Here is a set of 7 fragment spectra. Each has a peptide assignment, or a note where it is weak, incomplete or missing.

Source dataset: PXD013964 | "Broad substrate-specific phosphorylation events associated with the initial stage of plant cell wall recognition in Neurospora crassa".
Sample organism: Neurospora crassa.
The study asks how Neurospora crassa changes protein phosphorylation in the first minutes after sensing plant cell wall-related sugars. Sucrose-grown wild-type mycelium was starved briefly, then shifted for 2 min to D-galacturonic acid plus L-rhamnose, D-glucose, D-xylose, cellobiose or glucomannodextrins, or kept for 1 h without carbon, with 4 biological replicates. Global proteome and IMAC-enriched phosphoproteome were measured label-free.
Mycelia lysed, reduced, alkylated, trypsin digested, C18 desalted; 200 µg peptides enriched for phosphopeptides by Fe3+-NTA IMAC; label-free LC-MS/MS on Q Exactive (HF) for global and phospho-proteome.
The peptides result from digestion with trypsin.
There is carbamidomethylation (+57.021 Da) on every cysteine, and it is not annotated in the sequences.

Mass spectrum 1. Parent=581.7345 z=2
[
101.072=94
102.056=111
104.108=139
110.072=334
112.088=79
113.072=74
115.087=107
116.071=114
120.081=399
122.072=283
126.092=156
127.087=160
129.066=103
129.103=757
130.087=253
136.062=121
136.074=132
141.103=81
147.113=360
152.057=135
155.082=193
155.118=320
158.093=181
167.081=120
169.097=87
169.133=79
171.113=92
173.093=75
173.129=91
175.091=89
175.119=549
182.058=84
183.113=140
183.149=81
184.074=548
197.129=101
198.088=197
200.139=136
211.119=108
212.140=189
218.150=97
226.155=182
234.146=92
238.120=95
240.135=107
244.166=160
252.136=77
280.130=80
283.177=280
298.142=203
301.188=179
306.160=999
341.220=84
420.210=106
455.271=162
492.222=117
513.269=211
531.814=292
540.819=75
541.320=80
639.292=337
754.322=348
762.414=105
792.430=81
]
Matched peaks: 101.07 a2, 112.09 imm(R-NH3), 120.08 imm(F), 129.07 b2, 158.09 y1-NH3, 175.12 y1, 198.09 b3-H3PO4, 306.16 y2, 492.22 y4, 639.29 y5, 754.32 y6
Leading candidate: AGS(+79.97)LDFADMR [99%]
Mods: phosphorylation on S3 | Chemical formula: C45H72N13O19PS | Monoisotopic mass: 1161.4526 Da | Explained intensity: 28% | From protein: histidine kinase (NCU09520, Q7S1P5) | Location: 1557-1566 | Organism: Neurospora crassa

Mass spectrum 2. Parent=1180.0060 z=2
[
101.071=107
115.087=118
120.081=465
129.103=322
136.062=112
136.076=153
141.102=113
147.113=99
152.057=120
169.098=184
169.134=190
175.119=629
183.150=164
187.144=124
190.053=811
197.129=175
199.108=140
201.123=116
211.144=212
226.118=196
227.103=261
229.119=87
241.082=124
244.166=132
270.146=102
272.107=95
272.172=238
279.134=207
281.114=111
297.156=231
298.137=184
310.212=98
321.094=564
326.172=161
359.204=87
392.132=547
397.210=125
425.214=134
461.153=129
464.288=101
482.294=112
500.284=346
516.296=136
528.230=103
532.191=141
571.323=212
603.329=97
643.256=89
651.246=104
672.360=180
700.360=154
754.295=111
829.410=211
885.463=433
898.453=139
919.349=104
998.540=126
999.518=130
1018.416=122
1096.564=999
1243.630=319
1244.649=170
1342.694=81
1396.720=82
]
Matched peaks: 120.08 imm(F), 175.12 y1, 197.13 b2-H3PO4, 326.17 internal PLD, 397.21 internal PGIE, 500.28 y4, 528.23 b5-H3PO4, 571.32 y5, 643.26 b6-H3PO4, 700.36 y6, 829.41 y7, 919.35 b8-H3PO4, 999.52 y9, 1018.42 b9-H3PO4, 1096.56 y10, 1243.63 y11, 1342.69 y12
Leading candidate: T(+79.97)ISEDDEM(+15.99)VFPGIEEAPLDR [85%] / TIS(+79.97)EDDEM(+15.99)VFPGIEEAPLDR [10%]
These differ only in where the modification sits.
Mods: phosphorylation on T1 and oxidation on M8 | Chemical formula: C97H152N23O41PS | Monoisotopic mass: 2357.9974 Da | Explained intensity: 34% | From protein: Orotidine 5'-phosphate decarboxylase (pyr-4, P05035) | Location: 231-250 | Organism: Neurospora crassa

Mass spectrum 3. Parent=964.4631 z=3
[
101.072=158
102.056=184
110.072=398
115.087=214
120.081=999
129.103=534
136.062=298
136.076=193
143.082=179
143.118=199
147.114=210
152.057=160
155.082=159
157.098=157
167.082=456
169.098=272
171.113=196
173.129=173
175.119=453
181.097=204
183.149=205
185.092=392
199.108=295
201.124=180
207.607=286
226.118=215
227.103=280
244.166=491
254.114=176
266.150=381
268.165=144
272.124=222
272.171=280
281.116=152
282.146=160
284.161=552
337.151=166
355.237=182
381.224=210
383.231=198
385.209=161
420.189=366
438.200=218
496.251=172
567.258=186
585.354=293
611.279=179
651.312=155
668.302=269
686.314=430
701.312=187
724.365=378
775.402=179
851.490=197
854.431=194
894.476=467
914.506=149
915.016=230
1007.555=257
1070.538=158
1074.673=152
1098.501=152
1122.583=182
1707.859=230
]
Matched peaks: 110.07 imm(H), 120.08 imm(F), 129.10 y1-H2O, 147.11 y1, 244.17 y2, 254.11 b3-H2O, 266.15 internal PSV-H2O, 272.12 b3, 284.16 internal PSV, 381.22 y3, 383.23 internal PSVV, 496.25 y4, 611.28 y5, 724.37 y6, 854.43 y16++, 894.48 y8, 1007.56 y9, 1122.58 y10, 1707.86 y16
Leading candidate: SSPTTFT(+79.97)PSVVPSSNSLDLGILDDHPK [50%] / SSPTTFTPS(+79.97)VVPSSNSLDLGILDDHPK [15%] / SS(+79.97)PTTFTPSVVPSSNSLDLGILDDHPK [5%] / SSPTT(+79.97)FTPSVVPSSNSLDLGILDDHPK [5%]
These differ only in where the modification sits.

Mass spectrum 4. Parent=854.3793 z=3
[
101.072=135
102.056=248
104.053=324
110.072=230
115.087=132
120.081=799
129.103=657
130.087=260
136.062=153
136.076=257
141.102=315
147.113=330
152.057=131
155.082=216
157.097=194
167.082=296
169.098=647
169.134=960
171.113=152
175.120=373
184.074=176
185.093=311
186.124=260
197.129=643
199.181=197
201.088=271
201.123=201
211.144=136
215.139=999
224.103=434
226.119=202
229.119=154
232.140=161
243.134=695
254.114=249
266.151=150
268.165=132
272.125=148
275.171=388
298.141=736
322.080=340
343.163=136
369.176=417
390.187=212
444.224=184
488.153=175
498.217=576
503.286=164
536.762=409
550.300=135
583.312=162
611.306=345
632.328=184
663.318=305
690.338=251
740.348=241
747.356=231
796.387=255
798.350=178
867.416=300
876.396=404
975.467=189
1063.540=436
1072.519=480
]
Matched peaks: 102.06 a1, 104.05 imm(M), 129.10 y1-H2O, 130.09 y1-NH3, 147.11 y1, 201.12 y2-NH3, 215.14 a2, 243.13 b2, 254.11 internal AEA-H2O, 268.17 internal LPG, 272.13 internal AEA, 275.17 y3, 298.14 internal PAE, 322.08 internal PGS(+79.97), 369.18 internal PAEA, 498.22 internal PAEAE, 503.29 y5, 536.76 y10++, 611.31 internal PAEAEL, 632.33 y6, 663.32 y13-H3PO4++, 740.35 y15-H3PO4++, 747.36 y7, 876.40 y8, 975.47 y9, 1072.52 y10
Leading candidate: EIMPAEAELPGS(+79.97)PSPVEDELDGAK [60%] / EIMPAEAELPGSPS(+79.97)PVEDELDGAK [25%]
These differ only in where the modification sits.
From protein: Involucrin repeat protein (NCU02793, V5IRA6) | Location: 7414-7437 | Organism: Neurospora crassa

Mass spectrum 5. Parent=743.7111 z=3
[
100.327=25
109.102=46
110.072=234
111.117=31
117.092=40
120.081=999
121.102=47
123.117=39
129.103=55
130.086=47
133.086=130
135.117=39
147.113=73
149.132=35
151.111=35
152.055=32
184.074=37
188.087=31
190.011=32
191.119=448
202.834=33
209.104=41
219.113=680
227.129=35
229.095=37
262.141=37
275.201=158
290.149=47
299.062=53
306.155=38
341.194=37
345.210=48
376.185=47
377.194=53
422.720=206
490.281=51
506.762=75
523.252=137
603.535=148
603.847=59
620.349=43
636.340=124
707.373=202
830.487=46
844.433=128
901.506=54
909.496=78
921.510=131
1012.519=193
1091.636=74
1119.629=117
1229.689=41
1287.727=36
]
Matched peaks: 110.07 imm(H), 120.08 imm(F), 129.10 y1-H2O, 130.09 y1-NH3, 147.11 y1, 191.12 a2, 209.10 internal AH, 219.11 b2, 262.14 y2, 290.15 b3, 306.16 internal PAH, 341.19 internal PSR, 376.19 y3, 377.19 internal PAHA, 422.72 y7++, 490.28 internal PAHAL, 506.76 y9++, 523.25 y4, 636.34 y5, 707.37 y6, 844.43 y7, 909.50 b9-H3PO4, 921.51 y17-H3PO4++, 1012.52 y9, 1119.63 b11-H3PO4, 1287.73 b13-H3PO4
Leading candidate: FAAPSRPLS(+79.97)PLPAHALFNDK [90%] / FAAPS(+79.97)RPLSPLPAHALFNDK [10%]
These differ only in where the modification sits.
Mods: phosphorylation on S9 | Chemical formula: C100H154N27O29P | Monoisotopic mass: 2228.1143 Da | Explained intensity: 75% | From protein: Probable ATP-citrate synthase subunit 1 (B14D6.310, Q8X097) | Location: 33-52 | Organism: Neurospora crassa

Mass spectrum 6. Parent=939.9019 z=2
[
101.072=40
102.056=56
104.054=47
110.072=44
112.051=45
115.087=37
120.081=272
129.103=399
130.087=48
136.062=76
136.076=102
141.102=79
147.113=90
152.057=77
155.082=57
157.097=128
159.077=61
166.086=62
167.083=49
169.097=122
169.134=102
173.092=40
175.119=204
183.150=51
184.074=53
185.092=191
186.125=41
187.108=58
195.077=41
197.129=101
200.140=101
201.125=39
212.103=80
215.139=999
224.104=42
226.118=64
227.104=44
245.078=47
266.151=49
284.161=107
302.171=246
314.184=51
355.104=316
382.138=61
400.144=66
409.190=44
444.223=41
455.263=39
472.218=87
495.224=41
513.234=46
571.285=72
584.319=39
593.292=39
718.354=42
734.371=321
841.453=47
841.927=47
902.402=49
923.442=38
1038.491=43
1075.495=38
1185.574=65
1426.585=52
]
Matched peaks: 120.08 imm(F), 159.08 b2, 197.13 y2-H2O, 215.14 y2, 284.16 y3-H3PO4, 382.14 y3, 400.14 b5-H2O, 513.23 b6-H2O
Leading candidate: TGSGDLS(+79.97)GGVRSFPVS(+79.97)PV [15%] / TGS(+79.97)GDLSGGVRSFPVS(+79.97)PV [15%] / TGSGDLS(+79.97)GGVRS(+79.97)FPVSPV [10%] / TGS(+79.97)GDLSGGVRS(+79.97)FPVSPV [10%]
These differ only in where the modification sits.

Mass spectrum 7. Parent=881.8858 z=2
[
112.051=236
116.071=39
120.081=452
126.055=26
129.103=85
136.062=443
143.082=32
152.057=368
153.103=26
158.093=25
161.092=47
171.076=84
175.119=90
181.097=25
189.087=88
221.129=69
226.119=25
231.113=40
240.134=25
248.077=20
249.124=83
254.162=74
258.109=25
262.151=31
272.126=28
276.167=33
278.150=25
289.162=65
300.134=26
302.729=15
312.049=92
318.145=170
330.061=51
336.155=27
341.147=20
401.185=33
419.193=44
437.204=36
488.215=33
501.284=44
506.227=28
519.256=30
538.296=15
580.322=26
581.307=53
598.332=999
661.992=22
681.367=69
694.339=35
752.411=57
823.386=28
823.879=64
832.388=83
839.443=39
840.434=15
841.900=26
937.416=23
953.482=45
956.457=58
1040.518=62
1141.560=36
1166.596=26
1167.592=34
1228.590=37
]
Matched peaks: 120.08 imm(F), 158.09 y1-NH3, 161.09 a2, 171.08 b2-H2O, 175.12 y1, 189.09 b2, 221.13 internal TF-CO, 226.12 internal PQ, 231.11 internal TF-H2O, 249.12 internal TF, 276.17 y2, 318.15 b3-H2O, 336.16 b3, 419.19 b4-H2O, 437.20 b4, 501.28 y4, 506.23 b5-H2O, 580.32 y5-H2O, 581.31 y5-NH3, 598.33 y5, 681.37 y6-H3PO4, 752.41 y7-H3PO4, 839.44 y8-H3PO4, 937.42 y8, 953.48 y9-H3PO4, 1040.52 y10-H3PO4, 1141.56 y11-H3PO4, 1228.59 y12-H3PO4
Leading candidate: STFTSTSNSAT(+79.97)PPQTR [95%]
Mods: phosphorylation on T11 | Chemical formula: C69H112N21O31P | Monoisotopic mass: 1761.7571 Da | Explained intensity: 55% | From protein: Uncharacterized protein (NCU06420, Q7RYZ5) | Location: 18-33 | Organism: Neurospora crassa